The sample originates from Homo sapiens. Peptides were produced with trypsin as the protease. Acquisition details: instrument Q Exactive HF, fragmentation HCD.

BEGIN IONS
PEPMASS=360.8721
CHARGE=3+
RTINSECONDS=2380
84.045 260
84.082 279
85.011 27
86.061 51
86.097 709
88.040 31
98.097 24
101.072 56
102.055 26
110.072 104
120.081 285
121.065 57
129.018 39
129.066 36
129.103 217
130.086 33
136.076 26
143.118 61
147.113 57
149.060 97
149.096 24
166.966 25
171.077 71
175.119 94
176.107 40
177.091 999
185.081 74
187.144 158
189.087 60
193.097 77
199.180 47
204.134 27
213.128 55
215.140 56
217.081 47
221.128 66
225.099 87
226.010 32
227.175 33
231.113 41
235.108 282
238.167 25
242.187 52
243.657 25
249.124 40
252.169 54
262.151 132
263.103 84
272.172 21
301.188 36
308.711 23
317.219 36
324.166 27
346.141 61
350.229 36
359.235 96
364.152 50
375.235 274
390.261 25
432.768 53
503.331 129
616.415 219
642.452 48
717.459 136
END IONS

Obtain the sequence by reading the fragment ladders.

The precursor's neutral mass is 1079.594 Da, given m/z 360.8721 and charge 3+.

Here is the y series, read from the C-terminus and starting from water plus a proton (19.018):
y1 175.119: +156.101 = R
y2 262.151: +87.032 = S
y3 375.235: +113.084 = L/I
y4 503.331: +128.096 = K
y5 616.415: +113.084 = L/I
y6 717.459: +101.044 = T
Beyond the last y ion, up to the whole peptide (MH+): 363.14 = a gap of unknown composition

b ions: N-terminus first, starting mass one proton (1.007):
b2 217.081: +216.074 = a gap that could be D + T, or E + S
b3 364.152: +147.071 = F

These steps get as far as [216.074]FTLKLSR, leaving the gaps open. Leu and Ile weigh the same, so both are written L.

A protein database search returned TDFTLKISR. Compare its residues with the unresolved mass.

- TD: calculated 216.075, observed 216.074
The whole peptide comes to 1079.598 Da, against 1079.594 measured.

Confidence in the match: 99%
Labelled peaks: imm K-NH3 = 84.082, imm L/I = 86.097, imm D = 88.040, imm F = 120.081, y1 = 175.119, a2 = 189.087, b2 = 217.081, y4-NH3^2+ = 243.657, y4^2+ = 252.169, y2 = 262.151, y5^2+ = 308.711, b3-H2O = 346.141, y6-H2O^2+ = 350.229, y6^2+ = 359.235, b3 = 364.152, y3 = 375.235, y7^2+ = 432.768, y4 = 503.331, y5 = 616.415, y6 = 717.459